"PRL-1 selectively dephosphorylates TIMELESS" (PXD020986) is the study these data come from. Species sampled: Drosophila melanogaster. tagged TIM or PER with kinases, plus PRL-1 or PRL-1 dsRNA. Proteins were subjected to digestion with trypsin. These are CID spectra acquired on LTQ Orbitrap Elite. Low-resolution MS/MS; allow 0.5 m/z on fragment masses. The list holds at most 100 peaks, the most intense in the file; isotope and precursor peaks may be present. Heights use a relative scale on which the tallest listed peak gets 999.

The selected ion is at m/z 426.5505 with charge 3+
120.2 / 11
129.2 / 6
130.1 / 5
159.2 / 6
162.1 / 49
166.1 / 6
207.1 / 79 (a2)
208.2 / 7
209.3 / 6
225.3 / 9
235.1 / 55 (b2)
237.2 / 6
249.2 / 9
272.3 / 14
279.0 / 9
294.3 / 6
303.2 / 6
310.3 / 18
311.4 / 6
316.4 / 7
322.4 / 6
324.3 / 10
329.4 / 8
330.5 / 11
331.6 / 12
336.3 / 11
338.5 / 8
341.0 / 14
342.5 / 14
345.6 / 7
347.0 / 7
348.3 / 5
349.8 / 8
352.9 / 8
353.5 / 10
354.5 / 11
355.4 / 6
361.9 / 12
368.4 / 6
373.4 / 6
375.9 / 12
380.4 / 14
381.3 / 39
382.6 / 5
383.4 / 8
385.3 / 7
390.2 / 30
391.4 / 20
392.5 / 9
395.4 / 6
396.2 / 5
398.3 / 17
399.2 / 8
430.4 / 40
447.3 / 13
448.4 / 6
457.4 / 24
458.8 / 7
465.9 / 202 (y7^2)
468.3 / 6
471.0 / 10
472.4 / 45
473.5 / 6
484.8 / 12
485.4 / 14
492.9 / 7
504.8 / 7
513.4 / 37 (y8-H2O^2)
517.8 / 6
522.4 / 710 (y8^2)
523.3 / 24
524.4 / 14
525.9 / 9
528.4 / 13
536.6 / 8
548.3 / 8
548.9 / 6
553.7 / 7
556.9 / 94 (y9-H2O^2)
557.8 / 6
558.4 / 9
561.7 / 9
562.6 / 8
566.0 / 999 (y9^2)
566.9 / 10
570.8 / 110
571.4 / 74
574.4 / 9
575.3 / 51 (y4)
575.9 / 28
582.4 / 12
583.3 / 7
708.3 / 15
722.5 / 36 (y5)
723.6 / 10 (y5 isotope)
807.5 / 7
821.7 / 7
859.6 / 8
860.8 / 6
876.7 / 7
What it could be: {"FSIAHFQHYK": "99%"}
Mods: none
Molecular formula: C62H84N16O14
Calculated monoisotopic mass: 1276.6353 Da
Precursor error: -4.4 ppm
Intensity explained: 66%
Species: Drosophila melanogaster